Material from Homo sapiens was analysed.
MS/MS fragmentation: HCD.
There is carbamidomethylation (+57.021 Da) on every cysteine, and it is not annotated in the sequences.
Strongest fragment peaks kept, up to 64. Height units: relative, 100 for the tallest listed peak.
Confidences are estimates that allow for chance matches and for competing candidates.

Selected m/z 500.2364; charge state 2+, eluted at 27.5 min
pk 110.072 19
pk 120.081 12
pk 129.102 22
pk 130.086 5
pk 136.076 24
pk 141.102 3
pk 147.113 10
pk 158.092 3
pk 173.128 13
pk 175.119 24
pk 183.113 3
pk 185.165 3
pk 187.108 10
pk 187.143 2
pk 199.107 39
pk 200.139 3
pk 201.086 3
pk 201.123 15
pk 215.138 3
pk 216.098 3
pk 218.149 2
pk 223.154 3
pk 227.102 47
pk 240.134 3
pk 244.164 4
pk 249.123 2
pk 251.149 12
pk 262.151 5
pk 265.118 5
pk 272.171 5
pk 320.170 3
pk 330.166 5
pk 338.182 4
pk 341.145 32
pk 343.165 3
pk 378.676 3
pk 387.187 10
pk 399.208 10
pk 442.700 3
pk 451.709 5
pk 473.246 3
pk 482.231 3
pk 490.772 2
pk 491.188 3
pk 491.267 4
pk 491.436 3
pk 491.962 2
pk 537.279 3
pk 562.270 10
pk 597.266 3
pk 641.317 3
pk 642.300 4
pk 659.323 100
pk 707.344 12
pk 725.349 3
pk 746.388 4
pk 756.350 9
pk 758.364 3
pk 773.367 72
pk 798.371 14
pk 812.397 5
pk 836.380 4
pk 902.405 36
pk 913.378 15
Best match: PENPYHSR - 99%
PTMs: none; Share of listed intensity explained: 65%; Source protein: NADH dehydrogenase [ubiquinone] 1 alpha subcomplex subunit 8 (NDUFA8, P51970); Protein positions: 138-145; Organism: Homo sapiens
Interpreted peaks: 659.32 -> y5 | 773.37 -> y6 | 227.10 -> b2 | 199.11 -> a2 | 902.41 -> y7 | 341.15 -> b3 | 175.12 -> y1 | 136.08 -> immonium Y | 110.07 -> immonium H | 387.19 -> y6^2 | 399.21 -> y3 | 562.27 -> y4 | 262.15 -> y2 | 330.17 -> y5^2 | 451.71 -> y7^2 | 642.30 -> y5-17 | 442.70 -> y7-18^2 | 641.32 -> y5-18 | 378.68 -> y6-17^2 | 158.09 -> y1-17